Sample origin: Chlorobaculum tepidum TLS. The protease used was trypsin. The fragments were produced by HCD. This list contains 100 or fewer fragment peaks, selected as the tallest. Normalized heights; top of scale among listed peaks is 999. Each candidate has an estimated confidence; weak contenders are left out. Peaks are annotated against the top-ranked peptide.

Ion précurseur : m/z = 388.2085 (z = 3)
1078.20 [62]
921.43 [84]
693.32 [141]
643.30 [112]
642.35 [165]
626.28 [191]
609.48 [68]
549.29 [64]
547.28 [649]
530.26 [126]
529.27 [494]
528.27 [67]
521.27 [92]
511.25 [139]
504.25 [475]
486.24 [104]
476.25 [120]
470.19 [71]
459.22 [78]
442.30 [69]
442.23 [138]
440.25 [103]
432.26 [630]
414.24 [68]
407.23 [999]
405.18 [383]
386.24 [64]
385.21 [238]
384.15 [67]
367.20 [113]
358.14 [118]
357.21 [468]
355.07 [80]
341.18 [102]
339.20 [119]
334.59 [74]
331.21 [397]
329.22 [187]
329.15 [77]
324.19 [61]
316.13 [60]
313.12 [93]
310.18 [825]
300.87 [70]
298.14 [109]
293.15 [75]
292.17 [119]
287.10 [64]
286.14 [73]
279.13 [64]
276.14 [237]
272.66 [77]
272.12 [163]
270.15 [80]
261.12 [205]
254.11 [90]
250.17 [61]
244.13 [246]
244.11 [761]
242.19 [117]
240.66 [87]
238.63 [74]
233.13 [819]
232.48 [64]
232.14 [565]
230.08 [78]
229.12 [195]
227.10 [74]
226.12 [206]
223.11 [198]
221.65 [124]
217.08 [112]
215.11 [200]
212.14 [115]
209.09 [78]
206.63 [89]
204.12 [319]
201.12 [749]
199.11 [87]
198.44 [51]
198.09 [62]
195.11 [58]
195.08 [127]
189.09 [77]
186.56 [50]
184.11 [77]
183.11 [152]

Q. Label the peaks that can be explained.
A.
310.18 y2
407.23 y3
204.12 y3++
521.27 y4
693.32 y6
921.43 y8
242.19 b2
357.21 b3
642.35 b6
292.17 y2-H2O
293.15 y2-NH3
504.25 y4-NH3
339.20 b3-H2O
329.22 a3
286.14 int. DIG
287.10 int. GDN
384.15 int. GDNP
414.24 int. KDIG

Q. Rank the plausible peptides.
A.
- IKDIGDNPYK, probability 0.99
Probable co-eluting peptide: M[Oxidation]KEVIDTVGR [z=3] - y2 232.14, b2 276.14, y3 331.21, b3 405.18, y4 432.26, y5 547.28